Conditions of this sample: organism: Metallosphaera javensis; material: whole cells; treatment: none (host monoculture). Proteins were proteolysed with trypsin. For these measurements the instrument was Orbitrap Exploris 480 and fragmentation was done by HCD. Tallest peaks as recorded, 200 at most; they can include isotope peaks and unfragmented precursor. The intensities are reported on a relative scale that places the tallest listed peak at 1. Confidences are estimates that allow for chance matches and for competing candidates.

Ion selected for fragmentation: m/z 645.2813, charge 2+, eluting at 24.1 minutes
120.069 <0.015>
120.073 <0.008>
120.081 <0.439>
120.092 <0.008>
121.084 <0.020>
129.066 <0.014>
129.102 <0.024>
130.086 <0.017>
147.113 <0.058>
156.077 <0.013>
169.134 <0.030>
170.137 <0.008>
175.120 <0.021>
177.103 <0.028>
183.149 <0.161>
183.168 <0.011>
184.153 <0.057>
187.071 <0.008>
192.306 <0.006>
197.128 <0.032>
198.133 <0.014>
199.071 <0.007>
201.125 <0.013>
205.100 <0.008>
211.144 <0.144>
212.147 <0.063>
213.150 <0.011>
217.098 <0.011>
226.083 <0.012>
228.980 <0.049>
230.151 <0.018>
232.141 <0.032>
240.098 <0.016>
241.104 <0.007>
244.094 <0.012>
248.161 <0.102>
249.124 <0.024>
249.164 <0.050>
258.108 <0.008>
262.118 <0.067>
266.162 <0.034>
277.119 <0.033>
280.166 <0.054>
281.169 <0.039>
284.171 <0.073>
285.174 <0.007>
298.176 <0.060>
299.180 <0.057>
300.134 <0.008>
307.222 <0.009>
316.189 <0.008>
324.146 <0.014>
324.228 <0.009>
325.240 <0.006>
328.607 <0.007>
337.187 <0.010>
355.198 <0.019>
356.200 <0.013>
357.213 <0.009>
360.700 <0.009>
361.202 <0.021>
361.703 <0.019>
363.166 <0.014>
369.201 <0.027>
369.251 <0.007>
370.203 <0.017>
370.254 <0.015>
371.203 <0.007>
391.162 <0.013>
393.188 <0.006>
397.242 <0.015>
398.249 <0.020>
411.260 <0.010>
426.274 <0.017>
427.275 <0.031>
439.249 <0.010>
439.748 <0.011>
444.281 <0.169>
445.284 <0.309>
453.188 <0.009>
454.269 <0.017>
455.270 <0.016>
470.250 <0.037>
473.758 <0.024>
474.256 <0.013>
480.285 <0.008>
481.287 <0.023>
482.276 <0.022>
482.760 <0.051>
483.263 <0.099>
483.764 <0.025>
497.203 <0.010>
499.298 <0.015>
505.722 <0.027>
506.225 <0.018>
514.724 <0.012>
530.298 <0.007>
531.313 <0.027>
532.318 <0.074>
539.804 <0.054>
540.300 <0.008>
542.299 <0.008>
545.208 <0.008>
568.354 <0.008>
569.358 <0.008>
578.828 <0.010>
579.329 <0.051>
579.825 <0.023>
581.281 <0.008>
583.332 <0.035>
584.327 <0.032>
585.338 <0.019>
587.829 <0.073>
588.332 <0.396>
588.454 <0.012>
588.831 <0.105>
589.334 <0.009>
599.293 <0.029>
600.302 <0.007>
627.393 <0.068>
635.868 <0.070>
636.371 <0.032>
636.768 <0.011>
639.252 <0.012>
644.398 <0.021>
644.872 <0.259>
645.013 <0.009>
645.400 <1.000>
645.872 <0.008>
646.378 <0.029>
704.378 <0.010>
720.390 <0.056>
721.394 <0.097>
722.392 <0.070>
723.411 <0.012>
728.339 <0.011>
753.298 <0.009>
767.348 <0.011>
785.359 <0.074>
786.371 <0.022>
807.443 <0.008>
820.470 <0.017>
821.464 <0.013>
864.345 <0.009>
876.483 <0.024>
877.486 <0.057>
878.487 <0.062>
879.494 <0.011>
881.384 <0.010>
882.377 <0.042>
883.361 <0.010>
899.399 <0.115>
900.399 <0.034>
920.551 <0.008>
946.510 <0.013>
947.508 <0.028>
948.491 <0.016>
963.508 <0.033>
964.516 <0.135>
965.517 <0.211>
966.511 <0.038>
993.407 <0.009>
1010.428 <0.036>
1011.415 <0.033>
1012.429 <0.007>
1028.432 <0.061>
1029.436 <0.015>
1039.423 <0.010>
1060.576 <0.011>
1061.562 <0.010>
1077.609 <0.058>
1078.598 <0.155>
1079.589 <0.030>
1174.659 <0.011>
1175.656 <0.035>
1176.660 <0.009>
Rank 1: GGFENGEEWHK, 0.99
Mods: none; Theoretical neutral mass: 1288.5473 Da; Error: +0.6 ppm; Matched intensity: 18%; Cleavages seen: 8 of 10
Labelled peaks:
imm(F): 120.081
imm(F) isotope: 121.084
y1-H2O+: 129.102
y1-NH3+: 130.086
y1+: 147.113
b3+: 262.118
y2-H2O+: 266.162
y2+: 284.171
y2+ isotope: 285.174
a4+: 363.166
b4+: 391.162
int(EWH): 453.188
y3+: 470.250
y8-H2O++: 505.722
y8-H2O++ isotope: 506.225
y8++: 514.724
y4-H2O+: 581.281
y4+: 599.293
y4+ isotope: 600.302
prec-NH3++: 636.768
y5+: 728.339
y6-H2O+: 767.348
y6+: 785.359
y7-H2O+: 881.384
y7-NH3+: 882.377
y7+: 899.399
y7+ isotope: 900.399
y8-H2O+: 1010.428
y8-NH3+: 1011.415
y8+: 1028.432
y8+ isotope: 1029.436
Likely co-fragmented peptide: LPISGVHTLHGR (2+, m/z 643.87): y1+ 175.120, b2+ 211.144, y2+ 232.141, b3+ 324.228, y3+ 369.201, b4+ 411.260, y5+ 583.332, y6+ 720.390, y8+ 876.483, y9+ 963.508